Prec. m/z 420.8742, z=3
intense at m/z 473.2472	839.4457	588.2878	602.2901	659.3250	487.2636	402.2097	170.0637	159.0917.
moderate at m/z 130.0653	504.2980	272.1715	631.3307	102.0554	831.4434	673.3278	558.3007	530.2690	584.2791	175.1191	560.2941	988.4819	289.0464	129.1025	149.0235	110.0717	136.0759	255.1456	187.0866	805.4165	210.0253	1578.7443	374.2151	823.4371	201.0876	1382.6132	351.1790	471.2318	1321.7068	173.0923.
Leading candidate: RSSAWAEGGSPR
Conf.: high, 99%
Modifications: none
Explained intensity: 53%
Backbone bonds with an ion: 6 of 11
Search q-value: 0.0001
Protein match: Junction-mediating and -regulatory protein (JMY, Q8N9B5)
Order taken from the database: R1-A4, G8-S10
Fragment assignments:
102.0554	E immonium
159.0917	W immonium
173.0923	int AE-CO
175.1191	y1+
201.0876	int AE
255.1456	y2-NH3+
272.1715	y2+
374.2151	a4+
402.2097	b4+
473.2472	y5+
560.2941	a5+
584.2791	y6-H2O+
588.2878	b5+
602.2901	y6+
631.3307	a6+
659.3250	b6+
673.3278	y7+

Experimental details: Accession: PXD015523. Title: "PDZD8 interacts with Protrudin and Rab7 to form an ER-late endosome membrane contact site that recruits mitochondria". Origin (species): Homo sapiens. Sample details: strain: HCT116; material: cells; treatment: DSP crosslinking; extract: immunoprecipitation, on-bead tryptic digest. Proteins were proteolysed with trypsin. Spectra were acquired on Q Exactive Plus. Peaks come from MaxQuant's processed lists, in which most multiply charged fragments are given as 1+.